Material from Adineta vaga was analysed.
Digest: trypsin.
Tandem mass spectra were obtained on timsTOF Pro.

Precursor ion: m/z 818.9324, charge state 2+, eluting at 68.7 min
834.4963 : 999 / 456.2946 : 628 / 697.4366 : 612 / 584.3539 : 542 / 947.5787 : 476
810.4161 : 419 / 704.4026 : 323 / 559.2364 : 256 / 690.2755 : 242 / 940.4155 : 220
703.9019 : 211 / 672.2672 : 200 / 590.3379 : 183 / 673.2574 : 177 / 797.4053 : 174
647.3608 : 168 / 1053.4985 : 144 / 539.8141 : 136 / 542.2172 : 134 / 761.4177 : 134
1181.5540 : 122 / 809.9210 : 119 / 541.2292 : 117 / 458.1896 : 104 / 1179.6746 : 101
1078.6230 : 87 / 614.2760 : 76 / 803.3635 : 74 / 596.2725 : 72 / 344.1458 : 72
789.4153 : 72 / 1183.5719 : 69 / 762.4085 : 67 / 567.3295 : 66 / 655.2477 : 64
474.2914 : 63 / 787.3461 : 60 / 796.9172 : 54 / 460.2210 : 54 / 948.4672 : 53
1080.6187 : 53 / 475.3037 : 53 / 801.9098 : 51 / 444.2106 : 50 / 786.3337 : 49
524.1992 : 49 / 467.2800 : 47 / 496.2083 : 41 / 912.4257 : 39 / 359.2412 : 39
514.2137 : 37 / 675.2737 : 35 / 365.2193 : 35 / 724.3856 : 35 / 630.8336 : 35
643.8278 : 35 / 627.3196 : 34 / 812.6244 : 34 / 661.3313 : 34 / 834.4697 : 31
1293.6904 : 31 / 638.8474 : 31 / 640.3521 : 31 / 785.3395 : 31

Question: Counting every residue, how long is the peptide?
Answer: Number of residues: 14.

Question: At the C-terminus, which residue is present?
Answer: Arginine, R.

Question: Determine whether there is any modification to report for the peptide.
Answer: Yes; deamidation on N1.

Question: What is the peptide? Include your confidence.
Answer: N[+0.9840]DLNTMIHLQPAIR
ID confidence: 0.99
Other possibilities: none found

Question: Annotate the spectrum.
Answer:
| m/z | ion |
|---|---|
| 344.15 | b3 |
| 359.24 | y3 |
| 444.21 | internal-DLNT |
| 456.29 | y4 |
| 458.19 | b4 |
| 460.22 | internal-LNTM |
| 474.29 | y8++ |
| 539.81 | y9++ |
| 541.23 | b5-H2O |
| 542.22 | b5-NH3 |
| 559.24 | b5 |
| 567.33 | y5-NH3 |
| 584.35 | y5 |
| 590.34 | y10++ |
| 638.85 | y11-NH3++ |
| 647.36 | y11++ |
| 672.27 | b6-H2O |
| 673.26 | b6-NH3 |
| 690.28 | b6 |
| 697.44 | y6 |
| 703.90 | y12++ |
| 704.40 | y12++ 13C |
| 761.42 | y13++ |
| 786.33 | b7-NH3 |
| 803.36 | b7 |
| 809.92 | precursor-H2O++ |
| 810.42 | precursor-NH3++ |
| 834.50 | y7 |
| 912.43 | a8 |
| 940.42 | b8 |
| 947.58 | y8 |
| 1053.50 | b9 |
| 1078.62 | y9 |
| 1179.67 | y10 |
| 1181.55 | b10 |